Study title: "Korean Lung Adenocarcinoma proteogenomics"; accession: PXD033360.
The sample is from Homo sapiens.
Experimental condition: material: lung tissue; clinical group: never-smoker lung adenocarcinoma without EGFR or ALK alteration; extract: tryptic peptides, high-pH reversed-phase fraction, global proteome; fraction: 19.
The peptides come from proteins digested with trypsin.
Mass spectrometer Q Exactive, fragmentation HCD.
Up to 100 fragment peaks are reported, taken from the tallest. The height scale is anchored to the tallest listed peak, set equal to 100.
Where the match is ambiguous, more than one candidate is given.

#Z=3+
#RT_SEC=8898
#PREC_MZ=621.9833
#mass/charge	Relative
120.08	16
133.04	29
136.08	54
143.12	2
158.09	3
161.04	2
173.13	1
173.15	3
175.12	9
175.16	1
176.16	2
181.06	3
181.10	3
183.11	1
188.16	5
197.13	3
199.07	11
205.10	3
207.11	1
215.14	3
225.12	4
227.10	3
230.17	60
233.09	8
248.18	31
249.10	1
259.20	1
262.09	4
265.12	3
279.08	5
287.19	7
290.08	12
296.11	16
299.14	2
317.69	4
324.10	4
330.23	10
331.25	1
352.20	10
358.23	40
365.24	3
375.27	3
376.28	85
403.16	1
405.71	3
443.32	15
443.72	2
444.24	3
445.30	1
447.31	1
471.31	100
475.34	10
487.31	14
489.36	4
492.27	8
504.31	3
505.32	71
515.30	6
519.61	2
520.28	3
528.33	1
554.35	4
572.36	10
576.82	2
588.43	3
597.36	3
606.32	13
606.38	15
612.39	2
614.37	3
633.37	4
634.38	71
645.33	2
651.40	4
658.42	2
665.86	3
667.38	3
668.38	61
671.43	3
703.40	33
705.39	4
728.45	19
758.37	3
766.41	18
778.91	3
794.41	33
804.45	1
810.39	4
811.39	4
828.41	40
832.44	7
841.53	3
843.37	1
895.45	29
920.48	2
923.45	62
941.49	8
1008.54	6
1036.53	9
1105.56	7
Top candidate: [TMT6plex]-GALYC[Carbamidomethyl]ELC[Carbamidomethyl]YEK[TMT6plex] [99%]
Calculated monoisotopic mass: 1862.9312 Da; Intensity explained: 72%; Cleavages seen: 10 of 10; Protein: PDZ and LIM domain protein 5 (PDLIM5, Q96HC4); Taxon: Homo sapiens; Precursor neutral mass: 1862.928 Da; Residues whose order the peaks leave open: none
Assignments:
m/z 376.28: y1
m/z 505.32: y2
m/z 668.38: y3
m/z 828.41: y4
m/z 941.49: y5
m/z 287.19: b1
m/z 358.23: b2
m/z 471.31: b3
m/z 634.38: b4
m/z 794.41: b5
m/z 923.45: b6
m/z 1036.53: b7
m/z 487.31: y2-H2O
m/z 811.39: y4-NH3
m/z 405.71: y4-H2O++
m/z 259.20: a1
m/z 330.23: a2
m/z 443.32: a3
m/z 606.38: a4
m/z 766.41: a5
m/z 895.45: a6
m/z 1008.54: a7
m/z 262.09: int C[Carbamidomethyl]E-CO
m/z 290.08: int C[Carbamidomethyl]E
m/z 296.11: int YC[Carbamidomethyl]-CO
m/z 324.10: int YC[Carbamidomethyl]
m/z 403.16: int C[Carbamidomethyl]EL
m/z 133.04: C(cam) immonium
m/z 136.08: Y immonium
m/z 230.17: tag ion